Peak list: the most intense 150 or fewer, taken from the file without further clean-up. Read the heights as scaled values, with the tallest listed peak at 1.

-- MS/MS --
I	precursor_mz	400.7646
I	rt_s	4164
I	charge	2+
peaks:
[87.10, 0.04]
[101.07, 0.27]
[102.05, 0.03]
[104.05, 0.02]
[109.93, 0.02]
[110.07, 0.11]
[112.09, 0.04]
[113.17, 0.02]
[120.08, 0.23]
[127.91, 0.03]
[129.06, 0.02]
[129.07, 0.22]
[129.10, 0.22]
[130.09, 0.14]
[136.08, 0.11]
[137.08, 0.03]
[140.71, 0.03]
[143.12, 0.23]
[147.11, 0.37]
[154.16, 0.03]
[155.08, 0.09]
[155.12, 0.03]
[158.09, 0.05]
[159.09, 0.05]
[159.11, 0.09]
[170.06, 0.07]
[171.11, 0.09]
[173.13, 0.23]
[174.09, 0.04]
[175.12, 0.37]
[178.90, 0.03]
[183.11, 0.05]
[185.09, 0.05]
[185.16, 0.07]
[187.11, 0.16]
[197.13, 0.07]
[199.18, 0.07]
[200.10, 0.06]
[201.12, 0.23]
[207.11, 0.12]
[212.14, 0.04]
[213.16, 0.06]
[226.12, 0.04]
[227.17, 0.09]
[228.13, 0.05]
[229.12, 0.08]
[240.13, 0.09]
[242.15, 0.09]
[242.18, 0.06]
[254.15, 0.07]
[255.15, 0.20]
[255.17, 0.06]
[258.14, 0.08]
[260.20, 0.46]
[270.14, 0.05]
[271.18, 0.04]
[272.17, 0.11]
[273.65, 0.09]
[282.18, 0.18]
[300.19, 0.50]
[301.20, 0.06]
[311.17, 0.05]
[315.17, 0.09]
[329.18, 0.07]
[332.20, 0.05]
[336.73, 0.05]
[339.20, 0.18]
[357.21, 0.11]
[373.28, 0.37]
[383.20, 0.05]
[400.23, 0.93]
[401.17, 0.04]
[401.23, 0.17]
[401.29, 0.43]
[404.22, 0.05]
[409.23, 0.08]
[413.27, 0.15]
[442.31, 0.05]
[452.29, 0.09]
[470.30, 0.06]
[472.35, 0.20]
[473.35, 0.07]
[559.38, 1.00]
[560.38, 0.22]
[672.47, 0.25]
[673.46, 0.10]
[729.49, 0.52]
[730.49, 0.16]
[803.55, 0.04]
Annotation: y1 +K at 147.11, y2 +L at 260.20, y3 +L at 373.28, y4 +V at 472.35, y5 +S at 559.38, y6 +L at 672.47, y6^2+ at 336.73, y7 +G at 729.49, b2 +AG at 129.07, b3 +L at 242.15, b4 +S at 329.18, y1-H2O at 129.10, y1-NH3 at 130.09, y2-H2O at 242.18, b4-H2O at 311.17, a2 at 101.07, internal GLS-H2O at 240.13, internal GLS at 258.14, internal LSV-H2O at 282.18, internal LSV at 300.19, internal GLSV at 357.21, internal LSVL at 413.27, internal LSV isotope at 301.20, y4 isotope at 473.35, y5 isotope at 560.38, y6 isotope at 673.46, y7 isotope at 730.49
Putative peptide: AGLSVLLK - 0.99
Modifications: none | Theoretical neutral mass: 799.5167 Da | Precursor error: -2.6 ppm | Intensity explained: 49% | Species: Homo sapiens

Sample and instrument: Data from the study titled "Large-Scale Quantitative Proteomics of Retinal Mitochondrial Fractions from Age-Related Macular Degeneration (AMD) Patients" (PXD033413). Material from Homo sapiens was analysed. Sample conditions: material: retinal pigment epithelium, organelle-enriched fraction; clinical group: early AMD (Minnesota Grading System stage 2). Protease for the digest: trypsin. Source instrument: Orbitrap Fusion Lumos.